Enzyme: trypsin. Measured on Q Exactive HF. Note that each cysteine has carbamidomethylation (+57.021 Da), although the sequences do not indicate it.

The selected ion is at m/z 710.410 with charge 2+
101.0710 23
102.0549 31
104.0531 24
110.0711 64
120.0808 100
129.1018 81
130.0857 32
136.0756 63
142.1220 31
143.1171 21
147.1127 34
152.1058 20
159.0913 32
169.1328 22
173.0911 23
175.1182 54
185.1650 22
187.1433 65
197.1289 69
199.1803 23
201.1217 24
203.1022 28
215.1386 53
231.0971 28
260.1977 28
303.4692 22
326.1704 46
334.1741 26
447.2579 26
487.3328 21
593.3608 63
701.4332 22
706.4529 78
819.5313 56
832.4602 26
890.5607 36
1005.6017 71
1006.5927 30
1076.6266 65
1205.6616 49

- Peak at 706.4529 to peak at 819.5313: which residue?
  Gap 113.0784: leucine or isoleucine (L/I), residue mass 113.0841.

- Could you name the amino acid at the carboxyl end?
  K, lysine.

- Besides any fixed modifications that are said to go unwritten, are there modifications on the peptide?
  No, none to report.

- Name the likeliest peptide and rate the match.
  LTEADAIIGYLLK - 99%

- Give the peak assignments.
  - 147.1127: y1
- 260.1977: y2
- 593.3608: y5
- 706.4529: y6
- 819.5313: y7
- 890.5607: y8
- 1005.6017: y9
- 1076.6266: y10
- 1205.6616: y11
- 215.1386: b2
- 129.1018: y1-H2O
- 130.0857: y1-NH3
- 197.1289: b2-H2O
- 326.1704: b3-H2O
- 187.1433: a2
- 203.1022: internal-TE-CO
- 231.0971: internal-TE
- 334.1741: internal-IGY
- 447.2579: internal-IIGY
- 102.0549: imm. E
- 136.0756: imm. Y

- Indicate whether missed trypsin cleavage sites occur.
  It has none.

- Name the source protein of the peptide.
  2-dehydropantoate 2-reductase (BATR1942_05345, A0ABN3Z8A4), residues 256 to 268.

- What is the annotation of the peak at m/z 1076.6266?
  The peak at m/z 1076.6266 is y10: the last 10 residues (ADAIIGYLLK), charge 1+.